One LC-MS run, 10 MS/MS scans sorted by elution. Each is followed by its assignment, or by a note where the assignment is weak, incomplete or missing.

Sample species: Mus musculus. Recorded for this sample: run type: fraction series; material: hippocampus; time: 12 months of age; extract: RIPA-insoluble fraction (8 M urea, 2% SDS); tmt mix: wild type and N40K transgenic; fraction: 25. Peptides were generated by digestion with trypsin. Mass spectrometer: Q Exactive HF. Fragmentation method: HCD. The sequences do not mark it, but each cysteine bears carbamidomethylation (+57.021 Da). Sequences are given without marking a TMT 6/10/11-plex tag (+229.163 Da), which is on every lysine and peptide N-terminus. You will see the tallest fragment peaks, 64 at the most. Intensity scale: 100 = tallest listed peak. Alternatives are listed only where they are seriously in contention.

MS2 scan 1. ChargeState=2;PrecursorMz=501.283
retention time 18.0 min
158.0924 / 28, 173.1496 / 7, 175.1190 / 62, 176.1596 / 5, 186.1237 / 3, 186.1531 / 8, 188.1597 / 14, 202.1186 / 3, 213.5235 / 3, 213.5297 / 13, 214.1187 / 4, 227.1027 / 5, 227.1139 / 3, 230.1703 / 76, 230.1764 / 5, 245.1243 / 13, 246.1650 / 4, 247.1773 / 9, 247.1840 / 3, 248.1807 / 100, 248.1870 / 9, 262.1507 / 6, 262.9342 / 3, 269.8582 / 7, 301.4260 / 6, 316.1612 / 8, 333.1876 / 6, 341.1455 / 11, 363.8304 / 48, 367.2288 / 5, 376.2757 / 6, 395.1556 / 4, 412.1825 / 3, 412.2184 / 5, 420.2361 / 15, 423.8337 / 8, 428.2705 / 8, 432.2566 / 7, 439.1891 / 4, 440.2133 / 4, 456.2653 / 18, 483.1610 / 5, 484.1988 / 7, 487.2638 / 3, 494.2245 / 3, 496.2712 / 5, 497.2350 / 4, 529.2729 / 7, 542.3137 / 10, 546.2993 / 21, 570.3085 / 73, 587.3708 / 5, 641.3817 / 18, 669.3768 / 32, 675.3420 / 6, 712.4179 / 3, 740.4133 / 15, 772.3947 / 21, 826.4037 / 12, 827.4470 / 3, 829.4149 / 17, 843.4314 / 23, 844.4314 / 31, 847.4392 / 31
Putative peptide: PENVASR, probability 0.99
Formula: C39[13C]4H73N12[15N]O14; Matched intensity: 46%
Matched peaks:
- whole tag, 230.1703
- b3+, 570.3085
- y1+, 175.1190
- b4+, 669.3768
- y1-NH3+, 158.0924
- y5+, 546.2993
- a4+, 641.3817
- b2+, 456.2653
- b5+, 740.4133
- y2-NH3+, 245.1243
- a3+, 542.3137
- a2+, 428.2705
- y3-NH3+, 316.1612
- y5-NH3+, 529.2729
- y4+, 432.2566
- y3+, 333.1876
- y2+, 262.1507
- y6+, 675.3420
- a5+, 712.4179
- b6+, 827.4470

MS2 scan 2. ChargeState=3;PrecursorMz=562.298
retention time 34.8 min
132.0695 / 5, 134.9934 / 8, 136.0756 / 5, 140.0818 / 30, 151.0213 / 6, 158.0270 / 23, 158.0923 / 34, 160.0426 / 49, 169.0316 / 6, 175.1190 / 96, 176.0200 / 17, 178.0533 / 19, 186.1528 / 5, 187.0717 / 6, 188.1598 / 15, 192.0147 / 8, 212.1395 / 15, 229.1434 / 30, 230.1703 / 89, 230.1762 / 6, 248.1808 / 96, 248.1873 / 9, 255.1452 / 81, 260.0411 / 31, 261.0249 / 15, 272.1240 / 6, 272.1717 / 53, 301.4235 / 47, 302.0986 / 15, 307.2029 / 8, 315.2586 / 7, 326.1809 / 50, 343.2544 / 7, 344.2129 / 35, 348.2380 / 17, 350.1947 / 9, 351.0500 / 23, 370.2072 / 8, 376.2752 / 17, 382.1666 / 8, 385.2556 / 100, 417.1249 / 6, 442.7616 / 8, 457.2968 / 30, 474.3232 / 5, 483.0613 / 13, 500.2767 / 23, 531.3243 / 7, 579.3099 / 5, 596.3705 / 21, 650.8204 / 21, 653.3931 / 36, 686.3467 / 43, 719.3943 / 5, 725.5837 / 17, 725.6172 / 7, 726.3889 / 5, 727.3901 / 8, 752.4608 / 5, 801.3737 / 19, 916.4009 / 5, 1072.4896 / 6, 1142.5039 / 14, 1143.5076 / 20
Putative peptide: NLRGVDDGEDIPR, probability 0.99
Formula: C67[13C]4H118N21[15N]O25; Matched intensity: 50%
Matched peaks:
- y3+, 385.2556
- y1+, 175.1190
- whole tag, 230.1703
- y2-NH3+, 255.1452
- y2+, 272.1717
- y6+, 686.3467
- b4-NH3+, 653.3931
- b1+, 344.2129
- y1-NH3+, 158.0923
- b2+, 457.2968
- b10++, 650.8204
- b3-NH3+, 596.3705
- y7+, 801.3737
- internal-DGE, 302.0986
- b3++, 307.2029
- b6++, 442.7616
- internal-GVD, 272.1240
- internal-GE, 187.0717
- y10+, 1072.4896
- internal-DDGE, 417.1249
- b5-NH3+, 752.4608
- y8+, 916.4009

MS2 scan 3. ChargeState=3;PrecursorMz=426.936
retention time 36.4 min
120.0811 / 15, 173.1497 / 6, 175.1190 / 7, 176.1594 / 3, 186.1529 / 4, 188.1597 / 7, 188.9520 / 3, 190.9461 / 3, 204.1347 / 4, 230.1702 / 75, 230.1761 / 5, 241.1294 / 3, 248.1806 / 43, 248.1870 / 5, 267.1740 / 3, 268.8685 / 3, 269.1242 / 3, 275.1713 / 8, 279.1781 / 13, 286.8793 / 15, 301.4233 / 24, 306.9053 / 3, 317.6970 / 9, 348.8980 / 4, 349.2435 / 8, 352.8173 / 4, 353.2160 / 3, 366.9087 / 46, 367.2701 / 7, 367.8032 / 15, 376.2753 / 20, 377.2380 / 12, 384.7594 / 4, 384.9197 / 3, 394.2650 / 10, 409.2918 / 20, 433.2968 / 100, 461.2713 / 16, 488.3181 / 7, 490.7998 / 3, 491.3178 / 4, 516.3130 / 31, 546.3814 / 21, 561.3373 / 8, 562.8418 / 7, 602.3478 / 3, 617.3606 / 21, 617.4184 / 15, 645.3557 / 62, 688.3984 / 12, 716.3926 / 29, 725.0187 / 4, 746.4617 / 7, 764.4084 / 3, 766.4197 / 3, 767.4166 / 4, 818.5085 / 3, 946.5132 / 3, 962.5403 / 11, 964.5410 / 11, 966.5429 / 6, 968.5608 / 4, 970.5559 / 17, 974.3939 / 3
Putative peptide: FREALGK, probability 0.60 / FREAIGK, probability 0.40
Leucine and isoleucine cannot be told apart here.
Matched peaks, taking the likeliest candidate:
- y2+, 433.2968
- whole tag, 230.1702
- b3-NH3+, 645.3557
- b2-NH3+, 516.3130
- b4-NH3+, 716.3926
- y3+, 546.3814
- y1+, 376.2753
- y4+, 617.4184
- F immonium, 120.0811
- b1+, 377.2380
- a1+, 349.2435
- y5+, 746.4617
- b2++, 267.1740

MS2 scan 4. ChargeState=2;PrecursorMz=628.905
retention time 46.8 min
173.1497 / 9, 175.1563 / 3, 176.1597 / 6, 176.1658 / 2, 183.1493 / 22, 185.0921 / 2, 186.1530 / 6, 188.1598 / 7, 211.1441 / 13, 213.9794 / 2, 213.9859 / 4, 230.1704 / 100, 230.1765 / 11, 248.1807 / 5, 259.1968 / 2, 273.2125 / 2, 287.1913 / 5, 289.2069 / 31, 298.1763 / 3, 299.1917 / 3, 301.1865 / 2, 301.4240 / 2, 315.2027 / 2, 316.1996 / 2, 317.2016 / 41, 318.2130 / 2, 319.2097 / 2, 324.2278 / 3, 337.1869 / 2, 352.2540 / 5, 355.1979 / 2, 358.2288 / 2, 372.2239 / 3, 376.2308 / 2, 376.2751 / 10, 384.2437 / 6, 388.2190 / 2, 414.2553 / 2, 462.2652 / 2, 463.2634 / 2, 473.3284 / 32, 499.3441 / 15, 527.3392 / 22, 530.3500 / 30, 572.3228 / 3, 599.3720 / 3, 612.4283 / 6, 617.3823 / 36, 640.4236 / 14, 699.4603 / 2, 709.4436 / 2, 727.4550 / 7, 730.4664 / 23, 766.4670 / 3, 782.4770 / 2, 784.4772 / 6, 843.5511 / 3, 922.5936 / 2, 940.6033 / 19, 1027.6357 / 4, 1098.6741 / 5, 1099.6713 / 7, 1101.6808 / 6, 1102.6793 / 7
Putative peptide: SPILSGPK, probability 0.99
Formula: C52[13C]8H103N11[15N]2O15; Matched intensity: 76%
Matched peaks:
- whole tag, 230.1704
- b1+, 317.2016
- y4+, 617.3823
- y2+, 473.3284
- a1+, 289.2069
- y3+, 530.3500
- y5+, 730.4664
- internal-PI-CO, 183.1493
- b3+, 527.3392
- y7+, 940.6033
- a3+, 499.3441
- b4+, 640.4236
- internal-PI, 211.1441
- y1+, 376.2751
- b5+, 727.4550
- b6+, 784.4772
- a4+, 612.4283
- y6+, 843.5511
- internal-PIL, 324.2278
- y4-H2O+, 599.3720
- b6-H2O+, 766.4670
- a5+, 699.4603
- b5-H2O+, 709.4436
- b2+, 414.2553
- internal-LSGP, 355.1979
- y7-H2O+, 922.5936

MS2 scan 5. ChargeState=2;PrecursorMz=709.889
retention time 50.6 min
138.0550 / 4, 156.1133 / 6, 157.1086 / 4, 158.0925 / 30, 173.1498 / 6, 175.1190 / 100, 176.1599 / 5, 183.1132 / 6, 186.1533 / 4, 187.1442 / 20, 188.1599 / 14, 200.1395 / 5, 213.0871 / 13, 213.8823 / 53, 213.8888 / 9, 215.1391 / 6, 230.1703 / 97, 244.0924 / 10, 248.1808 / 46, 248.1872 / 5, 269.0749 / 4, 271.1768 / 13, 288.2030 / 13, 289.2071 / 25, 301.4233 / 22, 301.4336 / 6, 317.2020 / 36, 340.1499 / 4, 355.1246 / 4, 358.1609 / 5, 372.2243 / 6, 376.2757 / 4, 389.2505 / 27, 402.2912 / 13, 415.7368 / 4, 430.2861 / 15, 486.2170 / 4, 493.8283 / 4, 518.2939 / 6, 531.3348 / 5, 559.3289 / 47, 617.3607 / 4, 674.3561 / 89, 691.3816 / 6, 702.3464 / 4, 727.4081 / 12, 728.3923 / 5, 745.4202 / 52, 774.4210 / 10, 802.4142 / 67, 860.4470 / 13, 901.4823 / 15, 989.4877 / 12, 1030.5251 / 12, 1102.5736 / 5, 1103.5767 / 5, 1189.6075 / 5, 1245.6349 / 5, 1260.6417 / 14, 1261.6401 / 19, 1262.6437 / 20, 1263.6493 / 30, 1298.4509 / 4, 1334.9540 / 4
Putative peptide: SLEDQVETLR, probability 0.99
Formula: C57[13C]4H104N15[15N]O22; Matched intensity: 70%
Matched peaks:
- y1+, 175.1190
- whole tag, 230.1703
- b4+, 674.3561
- b5+, 802.4142
- y6+, 745.4202
- b3+, 559.3289
- b1+, 317.2020
- y1-NH3+, 158.0925
- y3+, 389.2505
- a1+, 289.2071
- internal-TL-CO, 187.1442
- b6+, 901.4823
- b2+, 430.2861
- y7+, 860.4470
- y2+, 288.2030
- y2-NH3+, 271.1768
- a2+, 402.2912
- y6-H2O+, 727.4081
- y8+, 989.4877
- b7+, 1030.5251
- a5+, 774.4210
- internal-DQ, 244.0924
- y4+, 518.2939
- internal-TL, 215.1391
- y3-NH3+, 372.2243
- y9+ 13C, 1103.5767
- a3+, 531.3348
- y6-NH3+, 728.3923
- y9+, 1102.5736
- internal-LED, 358.1609
- y5+, 617.3607
- internal-LEDQ, 486.2170
- internal-LED-H2O, 340.1499
- y1-H2O+, 157.1086

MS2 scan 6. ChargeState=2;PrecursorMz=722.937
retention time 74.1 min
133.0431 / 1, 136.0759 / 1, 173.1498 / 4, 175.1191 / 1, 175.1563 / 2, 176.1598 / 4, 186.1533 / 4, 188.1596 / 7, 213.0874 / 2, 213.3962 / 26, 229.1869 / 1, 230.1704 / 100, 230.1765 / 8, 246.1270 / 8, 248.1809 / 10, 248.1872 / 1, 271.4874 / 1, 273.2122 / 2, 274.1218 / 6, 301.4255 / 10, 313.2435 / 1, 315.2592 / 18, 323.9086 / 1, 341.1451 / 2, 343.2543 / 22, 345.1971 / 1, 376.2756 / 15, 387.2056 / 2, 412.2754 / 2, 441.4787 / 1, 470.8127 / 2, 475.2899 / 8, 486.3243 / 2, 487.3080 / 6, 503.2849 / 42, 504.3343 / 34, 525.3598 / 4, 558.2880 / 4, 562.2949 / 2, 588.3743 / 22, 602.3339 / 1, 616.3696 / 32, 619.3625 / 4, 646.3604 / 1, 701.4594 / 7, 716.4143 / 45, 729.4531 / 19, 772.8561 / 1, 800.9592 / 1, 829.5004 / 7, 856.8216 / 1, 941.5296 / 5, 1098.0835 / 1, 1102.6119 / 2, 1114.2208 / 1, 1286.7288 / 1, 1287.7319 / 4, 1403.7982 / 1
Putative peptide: ICLLPDQK, probability 0.99
Formula: C59[13C]8H115N13[15N]2O17S; Matched intensity: 78%
Matched peaks:
- whole tag, 230.1704
- y4+, 716.4143
- b2+, 503.2849
- y2+, 504.3343
- b3+, 616.3696
- b1+, 343.2543
- a3+, 588.3743
- b4+, 729.4531
- a1+, 315.2592
- y1+, 376.2756
- internal-CL-CO, 246.1270
- a2+, 475.2899
- a4+, 701.4594
- y5+, 829.5004
- internal-CL, 274.1218
- y2-NH3+, 487.3080
- b6+, 941.5296
- y3+, 619.3625
- y7+, 1102.6119
- internal-PDQ, 341.1451
- internal-PD, 213.0874
- y2-H2O+, 486.3243
- internal-CLL, 387.2056
- C(cam) immonium, 133.0431
- y3-NH3+, 602.3339

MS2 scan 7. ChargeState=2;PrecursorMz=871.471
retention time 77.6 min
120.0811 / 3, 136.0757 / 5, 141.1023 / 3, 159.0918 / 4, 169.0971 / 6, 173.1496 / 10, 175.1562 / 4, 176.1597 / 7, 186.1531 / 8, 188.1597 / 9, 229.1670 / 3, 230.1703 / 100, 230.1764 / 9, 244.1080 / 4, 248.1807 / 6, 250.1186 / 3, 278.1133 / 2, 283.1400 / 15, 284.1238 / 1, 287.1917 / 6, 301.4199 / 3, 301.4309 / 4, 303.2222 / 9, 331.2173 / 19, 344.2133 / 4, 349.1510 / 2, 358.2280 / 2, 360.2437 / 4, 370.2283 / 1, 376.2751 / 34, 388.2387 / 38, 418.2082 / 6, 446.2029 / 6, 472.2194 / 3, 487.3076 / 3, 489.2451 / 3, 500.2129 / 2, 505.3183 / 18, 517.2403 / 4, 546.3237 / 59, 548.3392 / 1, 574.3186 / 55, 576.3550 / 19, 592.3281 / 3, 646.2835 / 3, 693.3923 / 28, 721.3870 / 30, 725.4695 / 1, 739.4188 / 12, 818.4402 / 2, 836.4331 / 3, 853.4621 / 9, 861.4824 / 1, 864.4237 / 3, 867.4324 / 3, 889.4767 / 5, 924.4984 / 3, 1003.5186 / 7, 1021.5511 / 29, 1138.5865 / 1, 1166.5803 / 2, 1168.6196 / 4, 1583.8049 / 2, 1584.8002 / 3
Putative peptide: TGWFPANYAEK, probability 0.99
Formula: C77[13C]8H122N16[15N]2O21; Matched intensity: 84%
Matched peaks:
- whole tag, 230.1703
- a3+, 546.3237
- b3+, 574.3186
- b2+, 388.2387
- y1+, 376.2751
- b4+, 721.3870
- y7+, 1021.5511
- a4+, 693.3923
- y3+, 576.3550
- b1+, 331.2173
- y2+, 505.3183
- internal-PAN, 283.1400
- y4+, 739.4188
- a1+, 303.2222
- y5+, 853.4621
- b7+, 1003.5186
- internal-PA, 169.0971
- internal-PANY, 446.2029
- Y immonium, 136.0757
- b6+, 889.4767
- y8+, 1168.6196
- a2+, 360.2437
- W immonium, 159.0918
- internal-GW, 244.1080
- internal-PANYA, 517.2403
- internal-PANYAE, 646.2835
- y5-NH3+, 836.4331
- y2-H2O+, 487.3076
- internal-NY-CO, 250.1186
- F immonium, 120.0811
- internal-PA-CO, 141.1023
- y6+, 924.4984
- b8+, 1166.5803
- internal-ANY, 349.1510
- b5+, 818.4402
- internal-NY, 278.1133
- a8+, 1138.5865
- a6+, 861.4824
- b2-H2O+, 370.2283

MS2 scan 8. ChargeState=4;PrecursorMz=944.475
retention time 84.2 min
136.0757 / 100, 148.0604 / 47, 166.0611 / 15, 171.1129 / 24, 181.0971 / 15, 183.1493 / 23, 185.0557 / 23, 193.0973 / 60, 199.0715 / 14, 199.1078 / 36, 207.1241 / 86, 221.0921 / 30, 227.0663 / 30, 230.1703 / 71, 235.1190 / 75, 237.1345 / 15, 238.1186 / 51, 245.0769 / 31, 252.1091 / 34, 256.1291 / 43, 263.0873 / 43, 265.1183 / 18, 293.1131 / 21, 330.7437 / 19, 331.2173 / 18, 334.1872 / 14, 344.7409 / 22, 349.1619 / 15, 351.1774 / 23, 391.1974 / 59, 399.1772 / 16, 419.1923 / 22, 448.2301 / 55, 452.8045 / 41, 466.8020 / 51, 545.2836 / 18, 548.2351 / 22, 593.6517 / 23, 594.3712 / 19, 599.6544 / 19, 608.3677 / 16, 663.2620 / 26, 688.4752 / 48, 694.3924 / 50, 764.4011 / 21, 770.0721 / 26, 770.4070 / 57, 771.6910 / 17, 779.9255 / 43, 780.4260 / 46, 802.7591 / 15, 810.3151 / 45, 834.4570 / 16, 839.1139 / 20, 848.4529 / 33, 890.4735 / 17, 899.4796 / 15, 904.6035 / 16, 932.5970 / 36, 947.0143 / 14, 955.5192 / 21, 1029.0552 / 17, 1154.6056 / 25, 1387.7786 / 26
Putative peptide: TKPFPWGDGNHTLFHNPHVNPLPTGYEDE, probability 0.99
Formula: C168[13C]8H250N42[15N]2O49; Matched intensity: 60%
Matched peaks:
- Y immonium, 136.0757
- whole tag, 230.1703
- b16+++ 13C, 770.4070
- internal-NPHV, 448.2301
- internal-PTG-H2O, 238.1186
- b4++, 466.8020
- b8++, 694.3924
- b2+, 688.4752
- y1+, 148.0604
- b10++ 13C, 780.4260
- y7+, 810.3151
- internal-PTG, 256.1291
- y2+, 263.0873
- b10++, 779.9255
- b4+, 932.5970
- b11++, 848.4529
- y2-H2O+, 245.0769
- b8+, 1387.7786
- b16+++, 770.0721
- internal-PTGYED, 663.2620
- b16++, 1154.6056
- internal-HVN, 351.1774
- internal-PTGYE, 548.2351
- internal-PTGY, 419.1923
- b2++, 344.7409
- b13++, 955.5192
- b12+++, 599.6544
- internal-PHVNP, 545.2836
- b1+, 331.2173
- b14++, 1029.0552
- internal-FHN, 399.1772
- a4+, 904.6035
- b6++, 608.3677
- internal-HNP, 349.1619
- b13-NH3++, 947.0143
- internal-PHV, 334.1872

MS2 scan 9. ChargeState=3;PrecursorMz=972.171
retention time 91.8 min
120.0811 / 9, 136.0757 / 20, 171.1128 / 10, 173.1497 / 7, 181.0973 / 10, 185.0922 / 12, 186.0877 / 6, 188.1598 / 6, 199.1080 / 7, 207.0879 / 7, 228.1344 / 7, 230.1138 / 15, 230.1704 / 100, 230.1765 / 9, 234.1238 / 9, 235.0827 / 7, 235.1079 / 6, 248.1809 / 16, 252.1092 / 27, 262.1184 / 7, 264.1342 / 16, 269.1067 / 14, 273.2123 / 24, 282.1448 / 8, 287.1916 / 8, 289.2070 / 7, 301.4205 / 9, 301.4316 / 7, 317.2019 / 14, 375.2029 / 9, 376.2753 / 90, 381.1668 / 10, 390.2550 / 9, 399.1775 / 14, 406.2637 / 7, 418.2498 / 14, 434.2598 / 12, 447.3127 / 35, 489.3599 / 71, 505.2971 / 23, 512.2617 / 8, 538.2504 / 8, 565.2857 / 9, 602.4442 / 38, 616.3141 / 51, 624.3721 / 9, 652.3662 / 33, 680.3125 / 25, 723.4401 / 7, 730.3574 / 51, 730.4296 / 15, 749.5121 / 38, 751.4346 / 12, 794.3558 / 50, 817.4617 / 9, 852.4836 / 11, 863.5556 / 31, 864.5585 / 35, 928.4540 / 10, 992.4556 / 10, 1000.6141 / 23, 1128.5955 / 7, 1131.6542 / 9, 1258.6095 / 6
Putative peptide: STM(ox)DNPTTTQYANLMHNFILK, probability 0.99
Formula: C122[13C]8H206N30[15N]2O39S2; Matched intensity: 59%
Matched peaks:
- whole tag, 230.1704
- y1+, 376.2753
- y2+, 489.3599
- b4-CH4SO+, 616.3141
- b5-CH4SO+, 730.3574
- b5+, 794.3558
- y3+, 602.4442
- y4+, 749.5121
- y5+, 863.5556
- b4+, 680.3125
- y6+, 1000.6141
- Y immonium, 136.0757
- b1+, 317.2019
- internal-HNF, 399.1775
- b2+, 418.2498
- b7+, 992.4556
- b7-CH4SO+, 928.4540
- internal-NFI, 375.2029
- F immonium, 120.0811
- a2+, 390.2550
- y7+, 1131.6542
- b3+, 565.2857
- internal-HNFI, 512.2617
- a1+, 289.2070
- b10-CH4SO+, 1258.6095

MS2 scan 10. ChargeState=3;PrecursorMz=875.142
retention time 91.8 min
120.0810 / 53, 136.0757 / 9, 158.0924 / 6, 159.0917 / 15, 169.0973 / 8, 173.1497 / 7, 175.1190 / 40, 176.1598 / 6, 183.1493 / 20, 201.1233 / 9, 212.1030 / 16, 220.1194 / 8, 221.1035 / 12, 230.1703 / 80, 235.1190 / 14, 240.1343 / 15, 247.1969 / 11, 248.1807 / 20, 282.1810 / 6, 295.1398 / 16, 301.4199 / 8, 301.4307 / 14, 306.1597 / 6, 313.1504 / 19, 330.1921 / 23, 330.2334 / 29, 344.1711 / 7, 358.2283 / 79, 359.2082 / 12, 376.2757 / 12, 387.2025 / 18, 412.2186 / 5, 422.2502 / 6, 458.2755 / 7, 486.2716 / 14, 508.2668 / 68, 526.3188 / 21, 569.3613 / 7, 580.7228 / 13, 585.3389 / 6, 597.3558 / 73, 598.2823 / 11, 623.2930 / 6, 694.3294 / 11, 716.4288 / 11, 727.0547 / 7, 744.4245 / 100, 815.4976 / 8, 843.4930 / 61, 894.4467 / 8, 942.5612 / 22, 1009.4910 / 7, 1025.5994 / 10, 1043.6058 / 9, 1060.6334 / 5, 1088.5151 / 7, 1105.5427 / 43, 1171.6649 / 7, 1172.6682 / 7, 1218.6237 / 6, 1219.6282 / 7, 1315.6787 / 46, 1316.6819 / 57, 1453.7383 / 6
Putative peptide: QPAAFVVTQHPLPNTVADFWR, probability 0.99
Formula: C120[13C]4H184N31[15N]O31; Matched intensity: 82%
Matched peaks:
- b5+, 744.4245
- whole tag, 230.1703
- b1+, 358.2283
- b4+, 597.3558
- y3+, 508.2668
- b6+, 843.4930
- y11+ 13C, 1316.6819
- F immonium, 120.0810
- y11+, 1315.6787
- y9+, 1105.5427
- y1+, 175.1190
- a1+, 330.2334
- b7+, 942.5612
- b3+, 526.3188
- internal-PNT, 313.1504
- internal-PAAF, 387.2025
- internal-PNT-H2O, 295.1398
- internal-PN, 212.1030
- W immonium, 159.0917
- internal-PAA, 240.1343
- internal-PAAFV, 486.2716
- internal-HP, 235.1190
- a5+, 716.4288
- y5+, 694.3294
- internal-PNTVAD, 598.2823
- b8-H2O+, 1025.5994
- internal-VT, 201.1233
- b8+, 1043.6058
- y7+, 894.4467
- a6+, 815.4976
- internal-PA, 169.0973
- b9+ 13C, 1172.6682
- y2-NH3+, 344.1711
- y10+ 13C, 1219.6282
- b9+, 1171.6649
- a4+, 569.3613
- y9-NH3+, 1088.5151
- y10+, 1218.6237
- y4+, 623.2930
- internal-PAAFVV, 585.3389
- y1-NH3+, 158.0924
- internal-PNTV, 412.2186